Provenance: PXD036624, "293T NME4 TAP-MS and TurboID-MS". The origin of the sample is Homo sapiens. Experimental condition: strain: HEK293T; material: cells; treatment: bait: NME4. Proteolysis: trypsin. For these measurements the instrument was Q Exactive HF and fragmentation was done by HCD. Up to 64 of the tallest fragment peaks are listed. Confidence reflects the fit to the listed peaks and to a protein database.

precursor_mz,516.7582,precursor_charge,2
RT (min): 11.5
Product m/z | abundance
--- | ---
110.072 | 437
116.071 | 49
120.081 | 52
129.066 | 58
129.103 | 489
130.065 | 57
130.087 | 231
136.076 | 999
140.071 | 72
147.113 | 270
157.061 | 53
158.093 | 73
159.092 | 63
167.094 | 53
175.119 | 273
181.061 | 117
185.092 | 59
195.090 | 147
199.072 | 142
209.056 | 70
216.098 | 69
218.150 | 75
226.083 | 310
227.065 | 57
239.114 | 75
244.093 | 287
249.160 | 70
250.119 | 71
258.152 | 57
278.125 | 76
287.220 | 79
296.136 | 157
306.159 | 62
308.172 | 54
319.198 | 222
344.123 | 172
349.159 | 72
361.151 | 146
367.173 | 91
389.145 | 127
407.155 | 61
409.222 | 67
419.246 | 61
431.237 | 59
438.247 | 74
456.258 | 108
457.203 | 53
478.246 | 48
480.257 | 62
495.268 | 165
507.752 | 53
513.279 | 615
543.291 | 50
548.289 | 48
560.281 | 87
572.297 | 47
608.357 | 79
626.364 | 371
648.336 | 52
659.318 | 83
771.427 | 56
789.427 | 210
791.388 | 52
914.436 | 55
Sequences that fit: {"ENYLGHTAK": 0.99}
Calculated monoisotopic mass: 1031.5036 Da; Protein: Stress-70 protein, mitochondrial (HSPA9, P38646); Location: 179-187; Protein's organism: Homo sapiens; Termini: one end was not made by the enzyme
Peak labels:
m/z 147.113: y1
m/z 218.150: y2
m/z 319.198: y3
m/z 456.258: y4
m/z 513.279: y5
m/z 626.364: y6
m/z 789.427: y7
m/z 244.093: b2
m/z 407.155: b3
m/z 129.103: y1-H2O
m/z 130.087: y1-NH3
m/z 438.247: y4-H2O
m/z 495.268: y5-H2O
m/z 608.357: y6-H2O
m/z 226.083: b2-H2O
m/z 227.065: b2-NH3
m/z 389.145: b3-H2O
m/z 216.098: a2
m/z 507.752: p-H2O++
m/z 167.094: GH-CO internal
m/z 195.090: GH internal
m/z 239.114: HT internal
m/z 278.125: GHT-H2O internal
m/z 296.136: GHT internal
m/z 308.172: LGH internal
m/z 367.173: GHTA internal
m/z 409.222: LGHT internal
m/z 110.072: imm H
m/z 136.076: imm Y